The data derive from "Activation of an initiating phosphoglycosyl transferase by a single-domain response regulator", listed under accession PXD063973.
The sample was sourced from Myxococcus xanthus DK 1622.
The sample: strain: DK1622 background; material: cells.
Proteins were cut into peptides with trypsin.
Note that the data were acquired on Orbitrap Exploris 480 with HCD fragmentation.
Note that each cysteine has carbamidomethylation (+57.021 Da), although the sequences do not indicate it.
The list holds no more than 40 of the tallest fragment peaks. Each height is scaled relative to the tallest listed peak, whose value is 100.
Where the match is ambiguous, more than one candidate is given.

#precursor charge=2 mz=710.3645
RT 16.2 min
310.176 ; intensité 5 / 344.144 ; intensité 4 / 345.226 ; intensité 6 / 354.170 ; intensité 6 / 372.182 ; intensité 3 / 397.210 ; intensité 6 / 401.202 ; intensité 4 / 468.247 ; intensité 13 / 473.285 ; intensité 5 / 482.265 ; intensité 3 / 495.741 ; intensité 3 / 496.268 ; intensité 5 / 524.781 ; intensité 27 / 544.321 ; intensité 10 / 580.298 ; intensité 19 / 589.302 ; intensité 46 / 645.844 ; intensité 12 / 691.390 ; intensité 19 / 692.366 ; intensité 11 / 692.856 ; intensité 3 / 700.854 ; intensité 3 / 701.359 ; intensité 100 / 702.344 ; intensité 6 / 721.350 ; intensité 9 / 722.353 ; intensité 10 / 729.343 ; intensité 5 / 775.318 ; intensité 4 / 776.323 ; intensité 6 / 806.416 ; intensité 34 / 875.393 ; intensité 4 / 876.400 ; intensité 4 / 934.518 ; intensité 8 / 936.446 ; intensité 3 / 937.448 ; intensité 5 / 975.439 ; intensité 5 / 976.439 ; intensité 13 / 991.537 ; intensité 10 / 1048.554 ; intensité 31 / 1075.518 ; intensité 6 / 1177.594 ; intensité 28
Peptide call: EIEGGKDFAQVAR - very strong
Molecular formula: C61H98N18O21 | Calculated monoisotopic mass: 1418.7154 Da | Precursor error: -0.7 ppm | Matched intensity: 77% | Source protein: Periplasmic chaperone PpiD (MXAN_2644, Q1D910) | Protein positions: 277-289 | Precursor neutral mass: 1418.714 Da
Fragment assignments: 345.226 = y3 | 473.285 = y4 | 544.321 = y5 | 691.390 = y6 | 806.416 = y7 | 934.518 = y8 | 991.537 = y9 | 496.268 = y9(2+) | 1048.554 = y10 | 524.781 = y10(2+) | 1177.594 = y11 | 589.302 = y11(2+) | 645.844 = y12(2+) | 372.182 = b3 | 729.343 = b7 | 876.400 = b8 | 1075.518 = b10 | 580.298 = y11-H2O(2+) | 354.170 = b3-H2O | 701.359 = precursor-H2O(2+)